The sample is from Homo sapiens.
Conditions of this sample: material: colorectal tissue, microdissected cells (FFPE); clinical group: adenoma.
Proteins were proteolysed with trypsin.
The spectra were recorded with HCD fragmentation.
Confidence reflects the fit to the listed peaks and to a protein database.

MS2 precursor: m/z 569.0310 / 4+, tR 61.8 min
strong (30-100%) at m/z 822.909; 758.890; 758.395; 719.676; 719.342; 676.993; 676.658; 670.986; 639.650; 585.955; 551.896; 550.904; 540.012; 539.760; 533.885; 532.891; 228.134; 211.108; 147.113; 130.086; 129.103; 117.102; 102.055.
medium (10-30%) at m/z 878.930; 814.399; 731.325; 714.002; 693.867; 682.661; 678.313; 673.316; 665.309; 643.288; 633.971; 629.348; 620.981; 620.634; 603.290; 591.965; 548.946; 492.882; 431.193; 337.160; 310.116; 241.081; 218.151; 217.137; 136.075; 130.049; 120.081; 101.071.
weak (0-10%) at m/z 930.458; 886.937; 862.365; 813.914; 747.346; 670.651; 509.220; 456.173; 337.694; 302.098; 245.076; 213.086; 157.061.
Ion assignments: 101.071 = immonium Q | 102.055 = immonium E | 129.103 = y1-H2O | 130.086 = y1-NH3 | 147.113 = y1 | 211.108 = b2-NH3 | 228.134 = b2 | 337.694 = y5^2 | 548.946 = y13^3 | 585.955 = b15^3 | 620.634 = y15^3 | 629.348 = y10^2 | 639.650 = y16^3 | 682.661 = y17^3 | 693.867 = y11^2 | 758.395 = y12^2 | 758.890 = y12^2 iso1 | 813.914 = y13-H2O^2 | 814.399 = y13-NH3^2 | 822.909 = y13^2 | 886.937 = y14^2 | 930.458 = y15^2
Sequences that fit: {"VQEGSQEEELRQAN[Deamidated]RELEK": "65%", "VQEGSQEEELRQ[Deamidated]ANRELEK": "30%"}
From protein: FYVE and coiled-coil domain-containing protein 1 (FYCO1, Q9BQS8); Position in protein: 605-623; Organism: Homo sapiens; Precursor neutral mass: 2272.095 Da